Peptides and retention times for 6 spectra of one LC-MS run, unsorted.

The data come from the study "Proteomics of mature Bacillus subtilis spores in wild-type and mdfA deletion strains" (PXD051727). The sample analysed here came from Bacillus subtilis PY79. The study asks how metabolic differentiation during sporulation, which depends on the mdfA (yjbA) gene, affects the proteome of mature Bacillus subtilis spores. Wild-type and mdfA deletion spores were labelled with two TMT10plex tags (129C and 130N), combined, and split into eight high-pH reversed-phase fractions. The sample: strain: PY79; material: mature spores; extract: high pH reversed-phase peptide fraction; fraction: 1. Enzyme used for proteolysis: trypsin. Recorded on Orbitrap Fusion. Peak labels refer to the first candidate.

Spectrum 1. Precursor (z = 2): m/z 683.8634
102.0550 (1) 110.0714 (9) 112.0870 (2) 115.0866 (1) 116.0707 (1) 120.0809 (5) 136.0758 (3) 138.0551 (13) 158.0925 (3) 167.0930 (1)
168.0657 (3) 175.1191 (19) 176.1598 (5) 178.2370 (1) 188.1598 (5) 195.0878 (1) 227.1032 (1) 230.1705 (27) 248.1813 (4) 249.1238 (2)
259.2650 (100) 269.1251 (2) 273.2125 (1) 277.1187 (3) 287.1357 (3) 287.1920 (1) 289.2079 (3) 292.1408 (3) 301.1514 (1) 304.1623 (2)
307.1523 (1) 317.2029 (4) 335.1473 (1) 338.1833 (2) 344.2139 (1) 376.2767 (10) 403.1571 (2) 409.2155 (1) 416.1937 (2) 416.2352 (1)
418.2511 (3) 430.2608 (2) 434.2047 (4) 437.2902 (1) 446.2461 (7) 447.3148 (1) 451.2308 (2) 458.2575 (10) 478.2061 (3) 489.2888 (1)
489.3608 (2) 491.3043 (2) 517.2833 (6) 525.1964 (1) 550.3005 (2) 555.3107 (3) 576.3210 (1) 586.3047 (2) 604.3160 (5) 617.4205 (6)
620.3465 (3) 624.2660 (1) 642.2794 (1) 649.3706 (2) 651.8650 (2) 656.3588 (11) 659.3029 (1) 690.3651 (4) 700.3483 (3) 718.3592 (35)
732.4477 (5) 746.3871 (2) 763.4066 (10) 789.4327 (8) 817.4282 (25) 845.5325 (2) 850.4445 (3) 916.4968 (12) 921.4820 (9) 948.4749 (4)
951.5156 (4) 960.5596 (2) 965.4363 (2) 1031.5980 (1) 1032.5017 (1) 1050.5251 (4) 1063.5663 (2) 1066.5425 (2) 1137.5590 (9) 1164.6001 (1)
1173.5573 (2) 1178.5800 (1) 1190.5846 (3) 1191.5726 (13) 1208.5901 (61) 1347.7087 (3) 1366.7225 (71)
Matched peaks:
102.0550 Imm-E
112.0870 Imm-R-NH3
120.0809 Imm-F
158.0925 y1-NH3
175.1191 y1
230.1705 tag ion
287.1357 y2-NH3
289.2079 a1
301.1514 internal SNV
304.1623 y2
317.2029 b1
418.2511 a2
434.2047 y3-NH3
446.2461 b2
451.2308 y3
489.2888 a3
517.2833 b3
550.3005 y4
576.3210 a4
586.3047 b4-H2O
604.3160 b4
649.3706 y5
690.3651 a5
700.3483 b5-H2O
718.3592 b5
746.3871 y6-NH3
763.4066 y6
789.4327 a6
817.4282 b6
850.4445 y7
916.4968 b7
921.4820 y8
1050.5251 y9
1063.5663 b8
1366.7225 parent
Proposed sequence: [TMT6plex]-SEASNVVFER (prob. 99%)
Retention time: 37.4 min

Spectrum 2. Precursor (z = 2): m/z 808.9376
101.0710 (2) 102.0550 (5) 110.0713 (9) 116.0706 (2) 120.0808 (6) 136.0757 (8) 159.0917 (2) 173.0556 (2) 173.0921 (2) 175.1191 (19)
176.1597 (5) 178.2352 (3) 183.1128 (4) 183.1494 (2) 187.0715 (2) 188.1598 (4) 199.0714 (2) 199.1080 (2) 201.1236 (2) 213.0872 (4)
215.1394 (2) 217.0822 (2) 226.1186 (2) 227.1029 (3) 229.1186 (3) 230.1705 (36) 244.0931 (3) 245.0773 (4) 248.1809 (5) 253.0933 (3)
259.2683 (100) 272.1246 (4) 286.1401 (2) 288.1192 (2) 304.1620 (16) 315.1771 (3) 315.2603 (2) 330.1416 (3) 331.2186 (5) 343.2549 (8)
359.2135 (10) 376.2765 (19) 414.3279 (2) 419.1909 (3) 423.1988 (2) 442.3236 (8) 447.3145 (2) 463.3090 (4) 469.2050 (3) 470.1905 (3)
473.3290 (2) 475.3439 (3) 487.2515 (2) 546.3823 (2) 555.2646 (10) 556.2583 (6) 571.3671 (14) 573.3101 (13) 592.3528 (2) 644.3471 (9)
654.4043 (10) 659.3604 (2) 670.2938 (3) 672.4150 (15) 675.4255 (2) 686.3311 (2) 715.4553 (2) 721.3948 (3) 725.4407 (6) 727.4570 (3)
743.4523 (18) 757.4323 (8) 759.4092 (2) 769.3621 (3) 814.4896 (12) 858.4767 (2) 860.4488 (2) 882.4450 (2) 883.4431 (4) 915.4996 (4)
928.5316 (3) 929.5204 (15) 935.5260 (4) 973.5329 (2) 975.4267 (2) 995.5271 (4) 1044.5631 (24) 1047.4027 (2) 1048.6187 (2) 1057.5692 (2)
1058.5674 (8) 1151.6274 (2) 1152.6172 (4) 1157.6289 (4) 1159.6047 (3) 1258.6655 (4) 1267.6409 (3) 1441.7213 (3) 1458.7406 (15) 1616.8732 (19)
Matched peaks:
102.0550 Imm-E
175.1191 y1
230.1705 tag ion
330.1416 y3-NH3
331.2186 a1
359.2135 b1
573.3101 b3
644.3471 b4
757.4323 b5
858.4767 b6
860.4488 y8
915.4996 b7
973.5329 y9
1044.5631 y10
1157.6289 b9
1159.6047 y11
1258.6655 y12
1616.8732 parent
Proposed sequence: [TMT6plex]-EVDALTGEILGDR (prob. 99%)
Retention time: 73.1 min

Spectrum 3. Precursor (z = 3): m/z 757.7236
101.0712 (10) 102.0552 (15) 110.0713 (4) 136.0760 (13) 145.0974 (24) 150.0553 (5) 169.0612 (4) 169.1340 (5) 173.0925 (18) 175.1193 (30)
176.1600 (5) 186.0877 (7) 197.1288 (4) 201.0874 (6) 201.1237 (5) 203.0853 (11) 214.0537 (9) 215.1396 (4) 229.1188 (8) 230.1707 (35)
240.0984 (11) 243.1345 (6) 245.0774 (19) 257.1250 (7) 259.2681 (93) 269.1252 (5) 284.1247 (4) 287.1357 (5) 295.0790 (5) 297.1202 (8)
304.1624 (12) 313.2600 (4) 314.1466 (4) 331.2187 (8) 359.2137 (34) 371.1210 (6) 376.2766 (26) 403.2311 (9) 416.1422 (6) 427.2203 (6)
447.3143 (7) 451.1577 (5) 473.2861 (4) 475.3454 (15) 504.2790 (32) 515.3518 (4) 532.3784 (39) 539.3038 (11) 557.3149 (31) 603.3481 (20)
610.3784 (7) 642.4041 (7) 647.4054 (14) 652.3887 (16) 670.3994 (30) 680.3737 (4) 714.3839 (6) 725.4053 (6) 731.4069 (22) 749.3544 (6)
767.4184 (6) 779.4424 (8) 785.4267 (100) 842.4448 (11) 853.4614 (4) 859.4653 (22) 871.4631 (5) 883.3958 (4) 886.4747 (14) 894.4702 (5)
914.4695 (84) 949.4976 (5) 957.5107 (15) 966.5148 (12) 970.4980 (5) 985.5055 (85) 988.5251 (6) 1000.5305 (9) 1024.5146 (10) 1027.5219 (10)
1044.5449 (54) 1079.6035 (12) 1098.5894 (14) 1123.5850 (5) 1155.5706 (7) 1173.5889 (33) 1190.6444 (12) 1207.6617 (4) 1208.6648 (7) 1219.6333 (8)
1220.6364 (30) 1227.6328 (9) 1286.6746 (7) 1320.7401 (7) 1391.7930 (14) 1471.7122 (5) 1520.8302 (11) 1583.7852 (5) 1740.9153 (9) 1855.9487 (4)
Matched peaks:
101.0712 Imm-Q
102.0552 Imm-E
173.0925 internal EA-CO
175.1193 y1
186.0877 internal GQ
197.1288 internal TL-H2O
201.0874 internal EA
201.1237 internal VT
215.1396 internal TL
229.1188 internal LD
230.1707 tag ion
243.1345 internal LE
245.0774 internal DE
257.1250 internal QQ
287.1357 y2-NH3
304.1624 y2
314.1466 internal GQQ
331.2187 a1
359.2137 b1
403.2311 y3
427.2203 internal PTLD
504.2790 y4
539.3038 b3-H2O
557.3149 b3
603.3481 y5
642.4041 a4
652.3887 b4-H2O
670.3994 b4
714.3839 y6-NH3
731.4069 y6
767.4184 b5-H2O
785.4267 b5
842.4448 y7-NH3
859.4653 y7
886.4747 a6
914.4695 b6
957.5107 a7
970.4980 y8-NH3
985.5055 b7
1027.5219 y9-NH3
1044.5449 y9
1098.5894 b8
1155.5706 y10-H2O
1173.5889 y10
1227.6328 b9
1286.6746 y11
Proposed sequence: [TMT6plex]-EPTLDEALEGQQQVTVER (prob. 99%)
Retention time: 59.6 min

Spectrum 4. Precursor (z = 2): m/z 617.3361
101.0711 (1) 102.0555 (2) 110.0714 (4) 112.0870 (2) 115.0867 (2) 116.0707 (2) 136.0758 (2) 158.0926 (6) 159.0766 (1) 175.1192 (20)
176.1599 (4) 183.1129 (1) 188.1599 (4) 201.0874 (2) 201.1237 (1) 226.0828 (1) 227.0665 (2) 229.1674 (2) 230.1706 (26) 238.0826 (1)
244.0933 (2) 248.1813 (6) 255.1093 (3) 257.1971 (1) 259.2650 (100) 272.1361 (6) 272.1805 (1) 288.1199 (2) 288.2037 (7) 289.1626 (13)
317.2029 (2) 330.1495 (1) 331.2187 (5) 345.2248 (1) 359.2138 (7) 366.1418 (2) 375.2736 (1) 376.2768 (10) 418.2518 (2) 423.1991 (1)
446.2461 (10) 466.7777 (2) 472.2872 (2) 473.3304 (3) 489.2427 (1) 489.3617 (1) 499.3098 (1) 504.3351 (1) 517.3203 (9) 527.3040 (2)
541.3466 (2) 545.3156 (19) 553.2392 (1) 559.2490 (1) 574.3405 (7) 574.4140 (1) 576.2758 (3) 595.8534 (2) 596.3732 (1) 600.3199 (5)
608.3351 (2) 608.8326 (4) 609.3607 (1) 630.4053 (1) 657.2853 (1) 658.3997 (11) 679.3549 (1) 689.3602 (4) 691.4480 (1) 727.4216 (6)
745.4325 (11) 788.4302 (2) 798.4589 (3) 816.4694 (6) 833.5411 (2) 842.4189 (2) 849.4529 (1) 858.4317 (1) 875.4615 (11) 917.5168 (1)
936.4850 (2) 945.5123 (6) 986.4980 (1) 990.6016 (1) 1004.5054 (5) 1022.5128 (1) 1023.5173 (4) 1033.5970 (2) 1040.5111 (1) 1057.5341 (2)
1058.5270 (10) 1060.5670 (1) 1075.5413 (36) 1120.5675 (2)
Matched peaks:
102.0555 Imm-E
112.0870 Imm-R-NH3
158.0926 y1-NH3
175.1192 y1
230.1706 tag ion
272.1361 y2-NH3
288.1199 internal SAE
289.1626 y2
331.2187 a1
359.2138 b1
418.2518 a2
446.2461 b2
489.2427 y4
517.3203 a3
527.3040 b3-H2O
545.3156 b3
559.2490 y5-NH3
576.2758 y5
608.3351 parent-H2O^2
630.4053 a4
658.3997 b4
689.3602 y6
727.4216 b5-H2O
745.4325 b5
788.4302 y7
798.4589 b6-H2O
816.4694 b6
858.4317 y8-NH3
875.4615 y8
917.5168 a7
945.5123 b7
Proposed sequence: [TMT6plex]-ESVISAENR (prob. 99%)
Retention time: 25.6 min

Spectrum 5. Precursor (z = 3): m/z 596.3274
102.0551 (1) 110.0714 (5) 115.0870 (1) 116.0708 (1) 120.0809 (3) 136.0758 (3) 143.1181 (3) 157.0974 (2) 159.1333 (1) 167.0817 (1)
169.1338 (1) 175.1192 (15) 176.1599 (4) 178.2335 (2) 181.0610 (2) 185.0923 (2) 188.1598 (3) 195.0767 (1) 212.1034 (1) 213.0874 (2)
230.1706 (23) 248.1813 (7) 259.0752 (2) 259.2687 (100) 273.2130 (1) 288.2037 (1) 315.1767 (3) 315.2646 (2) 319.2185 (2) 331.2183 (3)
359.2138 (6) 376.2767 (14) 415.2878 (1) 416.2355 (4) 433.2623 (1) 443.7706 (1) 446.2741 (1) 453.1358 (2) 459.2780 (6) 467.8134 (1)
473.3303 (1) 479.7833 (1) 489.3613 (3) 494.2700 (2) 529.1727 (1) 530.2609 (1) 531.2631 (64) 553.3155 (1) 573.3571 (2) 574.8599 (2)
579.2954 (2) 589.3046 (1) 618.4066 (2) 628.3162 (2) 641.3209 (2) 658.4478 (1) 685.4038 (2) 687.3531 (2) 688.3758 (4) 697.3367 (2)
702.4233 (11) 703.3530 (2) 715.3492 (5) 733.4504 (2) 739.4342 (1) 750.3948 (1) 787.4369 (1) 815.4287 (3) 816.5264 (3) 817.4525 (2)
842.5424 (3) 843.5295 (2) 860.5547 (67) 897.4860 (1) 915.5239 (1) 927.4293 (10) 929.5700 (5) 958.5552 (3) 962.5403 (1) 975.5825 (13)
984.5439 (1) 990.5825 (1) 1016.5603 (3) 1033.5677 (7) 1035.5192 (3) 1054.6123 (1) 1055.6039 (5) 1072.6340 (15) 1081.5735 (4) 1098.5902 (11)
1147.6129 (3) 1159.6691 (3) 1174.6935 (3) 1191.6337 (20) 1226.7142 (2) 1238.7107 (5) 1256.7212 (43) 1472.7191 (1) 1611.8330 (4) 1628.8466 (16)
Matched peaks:
102.0551 Imm-E
157.0974 internal PS-CO
167.0817 internal PS-H2O
175.1192 y1
185.0923 internal PS
213.0874 internal DP
230.1706 tag ion
288.2037 y2
331.2183 a1
359.2138 b1
415.2878 internal GK[TMT6plex]
416.2355 b2
446.2741 y4
479.7833 y7-NH3^2
531.2631 b3
573.3571 internal GK[TMT6plex]GT
628.3162 b4
687.3531 a5
697.3367 b5-H2O
715.3492 b5
750.3948 b11^2
842.5424 y6-H2O
843.5295 y6-NH3
860.5547 y6
927.4293 b7
958.5552 y7-NH3
975.5825 y7
1055.6039 y8-NH3
1072.6340 y8
1159.6691 y9
1238.7107 y10-H2O
1256.7212 y10
Proposed sequence: [TMT6plex]-EGDPSPDGK[TMT6plex]GTIR (prob. 99%)
Retention time: 25.3 min

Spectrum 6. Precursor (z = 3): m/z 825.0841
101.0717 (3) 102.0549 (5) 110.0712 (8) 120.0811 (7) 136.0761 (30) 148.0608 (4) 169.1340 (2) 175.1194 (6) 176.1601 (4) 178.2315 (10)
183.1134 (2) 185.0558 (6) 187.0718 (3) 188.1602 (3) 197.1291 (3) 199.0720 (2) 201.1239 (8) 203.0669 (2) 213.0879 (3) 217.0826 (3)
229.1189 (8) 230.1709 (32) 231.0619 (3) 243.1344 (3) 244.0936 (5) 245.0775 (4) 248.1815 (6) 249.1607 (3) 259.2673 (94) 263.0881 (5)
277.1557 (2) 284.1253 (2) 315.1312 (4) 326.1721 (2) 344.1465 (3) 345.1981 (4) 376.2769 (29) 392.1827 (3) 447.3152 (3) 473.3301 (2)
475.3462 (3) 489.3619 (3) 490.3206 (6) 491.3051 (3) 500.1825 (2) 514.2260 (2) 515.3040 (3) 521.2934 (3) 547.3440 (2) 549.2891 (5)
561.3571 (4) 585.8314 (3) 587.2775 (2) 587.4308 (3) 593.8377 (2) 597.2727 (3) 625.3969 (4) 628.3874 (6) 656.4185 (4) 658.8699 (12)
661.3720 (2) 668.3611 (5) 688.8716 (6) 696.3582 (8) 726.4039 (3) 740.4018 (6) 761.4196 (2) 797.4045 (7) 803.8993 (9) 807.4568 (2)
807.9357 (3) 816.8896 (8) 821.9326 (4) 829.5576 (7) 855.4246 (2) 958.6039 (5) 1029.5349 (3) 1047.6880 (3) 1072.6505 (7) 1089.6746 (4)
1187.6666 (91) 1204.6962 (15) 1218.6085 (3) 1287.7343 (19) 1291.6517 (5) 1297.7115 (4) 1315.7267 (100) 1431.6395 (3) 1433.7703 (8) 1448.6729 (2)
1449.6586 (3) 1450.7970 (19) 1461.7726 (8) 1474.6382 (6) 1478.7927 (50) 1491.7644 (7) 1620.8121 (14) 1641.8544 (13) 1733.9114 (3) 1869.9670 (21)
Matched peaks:
101.0717 Imm-Q
102.0549 Imm-E
136.0761 Imm-Y
148.0608 y1
230.1709 tag ion
245.0775 y2-H2O
263.0881 y2
344.1465 internal LDD
392.1827 internal YLD
585.8314 b6-NH3^2
587.4308 b1
829.5576 b3
958.6039 b4
1072.6505 b5
1187.6666 b6
1287.7343 a7
1297.7115 b7-H2O
1315.7267 b7
1450.7970 a8
1461.7726 b8-NH3
1478.7927 b8
1641.8544 b9
1869.9670 b11
Proposed sequence: [TMT6plex]-K[TMT6plex]IEENDQYYLDLLDDE (prob. 99%)
Retention time: 84.4 min